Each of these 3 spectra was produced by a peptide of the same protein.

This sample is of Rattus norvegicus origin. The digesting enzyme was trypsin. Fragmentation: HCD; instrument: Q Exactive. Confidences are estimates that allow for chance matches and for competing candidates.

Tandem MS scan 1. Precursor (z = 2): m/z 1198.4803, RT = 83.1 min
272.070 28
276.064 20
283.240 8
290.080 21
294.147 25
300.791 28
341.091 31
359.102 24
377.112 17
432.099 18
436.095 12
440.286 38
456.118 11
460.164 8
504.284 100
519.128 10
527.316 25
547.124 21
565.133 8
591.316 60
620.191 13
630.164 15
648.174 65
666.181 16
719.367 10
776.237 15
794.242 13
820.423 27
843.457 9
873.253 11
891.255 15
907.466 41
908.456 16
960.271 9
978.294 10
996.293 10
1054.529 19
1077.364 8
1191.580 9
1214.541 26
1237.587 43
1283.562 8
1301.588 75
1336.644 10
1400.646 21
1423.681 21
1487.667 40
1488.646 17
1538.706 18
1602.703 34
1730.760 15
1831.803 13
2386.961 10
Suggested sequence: EC(cam)C(cam)DTQDSVSC(cam)FSTQSPLM(ox)K
Reliability: secure
Peak identities:
272.070 28 b2-18
276.064 20 C(cam)D internal
283.240 8 ?
290.080 21 b2
294.147 25 y2
300.791 28 ?
341.091 31 ?
359.102 24 C(cam)DT-18 internal
377.112 17 C(cam)DT internal
432.099 18 b3-18
436.095 12 C(cam)C(cam)D internal
440.286 38 y4-64
456.118 11 ?
460.164 8 DTQD internal
504.284 100 y4
519.128 10 ?
527.316 25 y5-64
547.124 21 b4-18
565.133 8 b4
591.316 60 y5
620.191 13 ?
630.164 15 ?
648.174 65 b5-18
666.181 16 b5
719.367 10 y6
776.237 15 b6-18
794.242 13 b6
820.423 27 y7
843.457 9 y8-64
873.253 11 ?
891.255 15 b7-18
907.466 41 y8
908.456 16 ?
960.271 9 ?
978.294 10 b8-18
996.293 10 b8
1054.529 19 y9
1077.364 8 b9-18
1191.580 9 ?
1214.541 26 y10
1237.587 43 y11-64
1283.562 8 y11-18
1301.588 75 y11
1336.644 10 y12-64
1400.646 21 y12
1423.681 21 y13-64
1487.667 40 y13
1488.646 17 ?
1538.706 18 y14-64
1602.703 34 y14
1730.760 15 y15
1831.803 13 y16
2386.961 10 ?

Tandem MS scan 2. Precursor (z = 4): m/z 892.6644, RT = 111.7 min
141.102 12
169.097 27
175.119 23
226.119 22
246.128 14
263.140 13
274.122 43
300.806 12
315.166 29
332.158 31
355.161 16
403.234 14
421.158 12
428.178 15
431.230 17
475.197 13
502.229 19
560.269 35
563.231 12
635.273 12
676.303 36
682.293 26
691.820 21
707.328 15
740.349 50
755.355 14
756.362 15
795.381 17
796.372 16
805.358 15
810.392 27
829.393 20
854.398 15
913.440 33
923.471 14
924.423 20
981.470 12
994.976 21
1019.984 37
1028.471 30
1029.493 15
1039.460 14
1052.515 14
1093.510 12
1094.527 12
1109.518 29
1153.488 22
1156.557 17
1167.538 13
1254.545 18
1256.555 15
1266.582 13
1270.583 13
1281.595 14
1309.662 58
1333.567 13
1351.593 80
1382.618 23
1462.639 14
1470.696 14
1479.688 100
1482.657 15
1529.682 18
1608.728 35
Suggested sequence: LC(cam)M(ox)AALSHQPQEFPAYVEPTNDEIC(cam)EAFRK
Reliability: secure
Peak identities:
141.102 12 PA-28 internal
169.097 27 PA internal
175.119 23 ?
226.119 22 QP internal
246.128 14 a2
263.140 13 YV internal
274.122 43 b2
300.806 12 ?
315.166 29 ?
332.158 31 PAY internal
355.161 16 PQE internal
403.234 14 ?
421.158 12 b3
428.178 15 PTND internal
431.230 17 PAYV internal
475.197 13 ?
502.229 19 PQEF internal
560.269 35 PAYVE internal
563.231 12 b5
635.273 12 ?
676.303 36 b6
682.293 26 ?
691.820 21 b12^2
707.328 15 ?
740.349 50 y12^2
755.355 14 ?
756.362 15 ?
795.381 17 ?
796.372 16 ?
805.358 15 b14-17^2
810.392 27 y6
829.393 20 ?
854.398 15 y14^2
913.440 33 ?
923.471 14 y7
924.423 20 ?
981.470 12 ?
994.976 21 ?
1019.984 37 y17^2
1028.471 30 b9
1029.493 15 ?
1039.460 14 ?
1052.515 14 y8
1093.510 12 b19^2
1094.527 12 ?
1109.518 29 ?
1153.488 22 ?
1156.557 17 ?
1167.538 13 y9
1254.545 18 ?
1256.555 15 ?
1266.582 13 ?
1270.583 13 y21^2
1281.595 14 y10
1309.662 58 ?
1333.567 13 ?
1351.593 80 ?
1382.618 23 b12
1462.639 14 y12-17
1470.696 14 ?
1479.688 100 y12
1482.657 15 ?
1529.682 18 b13
1608.728 35 y13

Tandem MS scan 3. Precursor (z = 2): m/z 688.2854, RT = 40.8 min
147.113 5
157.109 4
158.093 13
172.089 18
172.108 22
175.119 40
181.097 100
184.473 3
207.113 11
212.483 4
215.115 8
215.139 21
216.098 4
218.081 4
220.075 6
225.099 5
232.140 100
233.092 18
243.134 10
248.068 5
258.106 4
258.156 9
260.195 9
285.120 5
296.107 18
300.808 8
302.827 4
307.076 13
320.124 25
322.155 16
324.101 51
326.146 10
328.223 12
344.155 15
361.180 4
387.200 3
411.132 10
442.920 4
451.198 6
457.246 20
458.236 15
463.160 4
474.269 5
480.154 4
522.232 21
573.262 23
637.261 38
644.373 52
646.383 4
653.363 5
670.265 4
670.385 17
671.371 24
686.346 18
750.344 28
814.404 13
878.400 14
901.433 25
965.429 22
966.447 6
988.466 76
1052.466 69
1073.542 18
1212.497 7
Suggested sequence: YC(cam)SSQIDAEM(ox)R
Reliability: secure
Peak identities:
147.113 5 ?
157.109 4 y1-18
158.093 13 y1-17
172.089 18 ?
172.108 22 ?
175.119 40 y1
181.097 100 ?
184.473 3 ?
207.113 11 ?
212.483 4 ?
215.115 8 ?
215.139 21 ?
216.098 4 ?
218.081 4 ?
220.075 6 ?
225.099 5 ?
232.140 100 ?
233.092 18 ?
243.134 10 ?
248.068 5 ?
258.106 4 ?
258.156 9 y2-64
260.195 9 ?
285.120 5 ?
296.107 18 a2
300.808 8 ?
302.827 4 ?
307.076 13 ?
320.124 25 ?
322.155 16 y2
324.101 51 b2
326.146 10 ?
328.223 12 ?
344.155 15 ?
361.180 4 ?
387.200 3 y3-64
411.132 10 b3
442.920 4 ?
451.198 6 y3
457.246 20 ?
458.236 15 y4-64
463.160 4 C(cam)SSQ internal
474.269 5 ?
480.154 4 b4-18
522.232 21 y4
573.262 23 y5-64
637.261 38 y5
644.373 52 ?
646.383 4 ?
653.363 5 ?
670.265 4 ?
670.385 17 ?
671.371 24 ?
686.346 18 y6-64
750.344 28 y6
814.404 13 y7-64
878.400 14 y7
901.433 25 y8-64
965.429 22 y8
966.447 6 ?
988.466 76 y9-64
1052.466 69 y9
1073.542 18 ?
1212.497 7 y10

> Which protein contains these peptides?
Vitamin D-binding protein (Gc, P04276).

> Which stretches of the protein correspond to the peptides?
LCMAALSHQPQEFPAYVEPTNDEICEAFRK (121-150), ECCDTQDSVSCFSTQSPLMK (374-393), YCSSQIDAEMR (461-471).

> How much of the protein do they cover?
Of 476 residues, they cover 61 (13%).